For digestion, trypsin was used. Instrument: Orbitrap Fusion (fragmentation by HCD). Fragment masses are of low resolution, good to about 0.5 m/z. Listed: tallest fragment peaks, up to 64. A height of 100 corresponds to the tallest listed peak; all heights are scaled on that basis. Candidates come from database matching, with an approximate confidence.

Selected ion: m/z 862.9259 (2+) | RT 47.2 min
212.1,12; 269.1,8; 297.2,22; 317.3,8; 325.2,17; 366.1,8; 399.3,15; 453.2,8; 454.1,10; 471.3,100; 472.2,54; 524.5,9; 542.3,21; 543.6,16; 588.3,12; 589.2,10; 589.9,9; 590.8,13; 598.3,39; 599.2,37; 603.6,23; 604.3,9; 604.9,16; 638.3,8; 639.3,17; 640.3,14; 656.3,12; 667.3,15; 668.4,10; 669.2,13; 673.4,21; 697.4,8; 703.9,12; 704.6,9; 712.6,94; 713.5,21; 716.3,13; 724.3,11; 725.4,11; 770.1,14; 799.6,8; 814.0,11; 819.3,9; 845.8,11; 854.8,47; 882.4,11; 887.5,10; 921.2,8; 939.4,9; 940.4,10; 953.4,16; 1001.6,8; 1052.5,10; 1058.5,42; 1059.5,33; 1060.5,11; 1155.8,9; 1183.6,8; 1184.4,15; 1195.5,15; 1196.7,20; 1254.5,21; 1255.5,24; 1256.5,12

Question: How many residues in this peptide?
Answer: Number of residues: 17.

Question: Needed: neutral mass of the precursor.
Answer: The m/z less the proton mass (1.00728), all multiplied by 2, is 1723.837 Da.

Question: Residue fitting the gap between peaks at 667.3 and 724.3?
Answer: Gap: 57.0 | Match: glycine (G) | Residue mass: 57.0

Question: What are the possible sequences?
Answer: VSDPMHGNTIMAPGGLK
Match confidence: near certain, 99%
Competing matches: none

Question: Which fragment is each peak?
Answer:
471.3 y5
712.6 y14^2
854.8 precursor-NH3^2
1058.5 y11
598.3 y12^2
1059.5 y11 iso1
542.3 y6
673.4 y7
1254.5 b12
639.3 a6
667.3 b6
1195.5 y12
399.3 b4
770.1 y15^2
656.3 y7-NH3
724.3 b7
887.5 y9
1052.5 b10
939.4 b9
1183.6 b11
453.2 y5-H2O
1001.6 y10
317.3 y3
921.2 b9-H2O

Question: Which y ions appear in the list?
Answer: y3, y5, y6, y7, y9, y10, y11, y12, y14 and y15.